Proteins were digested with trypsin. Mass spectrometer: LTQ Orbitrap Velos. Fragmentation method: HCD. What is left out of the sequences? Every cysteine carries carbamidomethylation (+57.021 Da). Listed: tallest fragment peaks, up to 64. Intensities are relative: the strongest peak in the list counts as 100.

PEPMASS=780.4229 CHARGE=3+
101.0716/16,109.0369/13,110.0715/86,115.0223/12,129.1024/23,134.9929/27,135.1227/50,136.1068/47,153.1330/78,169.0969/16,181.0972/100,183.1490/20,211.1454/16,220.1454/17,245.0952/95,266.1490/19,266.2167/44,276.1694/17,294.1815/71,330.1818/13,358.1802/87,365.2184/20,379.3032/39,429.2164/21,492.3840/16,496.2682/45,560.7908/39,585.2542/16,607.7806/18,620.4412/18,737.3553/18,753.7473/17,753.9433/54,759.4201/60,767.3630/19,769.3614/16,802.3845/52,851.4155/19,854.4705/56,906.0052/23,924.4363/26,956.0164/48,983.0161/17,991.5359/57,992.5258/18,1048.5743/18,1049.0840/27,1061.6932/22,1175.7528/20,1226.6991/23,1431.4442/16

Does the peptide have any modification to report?
Yes. Reportable: oxidation on M1 and a heavy SILAC label on K21.

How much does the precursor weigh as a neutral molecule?
The m/z less the proton mass (1.00728), all multiplied by 3, is 2338.247 Da.

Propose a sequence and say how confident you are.
M[Oxidation]PLATSTDHGHNLQTVQLLIK[Label:13C(6)]
How sure: 0.99

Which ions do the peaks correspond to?
153.1330: y1, 266.2167: y2, 379.3032: y3, 492.3840: y4, 620.4412: y5, 1061.6932: y9, 1175.7528: y10, 753.9433: y13 2+, 956.0164: y17 2+, 991.5359: y18 2+, 245.0952: b2, 358.1802: b3, 429.2164: b4, 924.4363: b17 2+, 135.1227: y1-H2O, 136.1068: y1-NH3, 983.0161: y18-NH3 2+, 181.0972: b2-CH4SO, 294.1815: b3-CH4SO, 365.2184: b4-CH4SO, 330.1818: a3, 183.1490: int. PL-CO, 211.1454: int. PL, 101.0716: imm Q, 110.0715: imm H

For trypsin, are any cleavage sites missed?
Zero.

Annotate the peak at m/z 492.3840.
Ion y4 is the peak at m/z 492.3840: the last 4 residues (LLIK), charge 1+.